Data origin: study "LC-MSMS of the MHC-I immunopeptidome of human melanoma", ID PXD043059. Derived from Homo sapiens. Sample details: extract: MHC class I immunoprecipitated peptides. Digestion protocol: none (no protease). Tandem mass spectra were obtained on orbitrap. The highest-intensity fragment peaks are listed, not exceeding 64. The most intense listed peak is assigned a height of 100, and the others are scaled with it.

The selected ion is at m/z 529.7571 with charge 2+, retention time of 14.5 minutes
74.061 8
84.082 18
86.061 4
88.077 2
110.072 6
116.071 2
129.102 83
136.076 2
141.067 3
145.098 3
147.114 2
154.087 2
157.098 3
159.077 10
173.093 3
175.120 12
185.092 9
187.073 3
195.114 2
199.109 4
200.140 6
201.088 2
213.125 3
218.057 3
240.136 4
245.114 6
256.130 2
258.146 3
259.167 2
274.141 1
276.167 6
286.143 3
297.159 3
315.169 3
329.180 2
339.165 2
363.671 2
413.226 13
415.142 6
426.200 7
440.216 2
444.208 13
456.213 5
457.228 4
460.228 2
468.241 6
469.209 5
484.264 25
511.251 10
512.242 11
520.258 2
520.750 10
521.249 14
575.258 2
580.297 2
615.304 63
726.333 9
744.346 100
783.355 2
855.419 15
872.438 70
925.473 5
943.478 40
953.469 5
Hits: {"DAKEMAHTR": 0.99}
Monoisotopic mass: 1057.4975 Da | Matched intensity: 70% | Taxon: Homo sapiens
What each peak is: y1 at 175.120 | y2 at 276.167 | y3 at 413.226 | y4 at 484.264 | y5 at 615.304 | y6 at 744.346 | y7 at 872.438 | y8 at 943.478 | b2 at 187.073 | b3 at 315.169 | b4 at 444.208 | b5 at 575.258 | b7 at 783.355 | y6-18 at 726.333 | y6-18(2+) at 363.671 | y7-17 at 855.419 | y8-18 at 925.473 | b3-18 at 297.159 | b4-18 at 426.200 | a2 at 159.077 | p-18(2+) at 520.750 | p-17(2+) at 521.249 | internal AK at 200.140 | internal KE-18 at 240.136 | internal KE at 258.146 | internal AKE at 329.180 | immonium T at 74.061 | immonium K-17 at 84.082 | immonium H at 110.072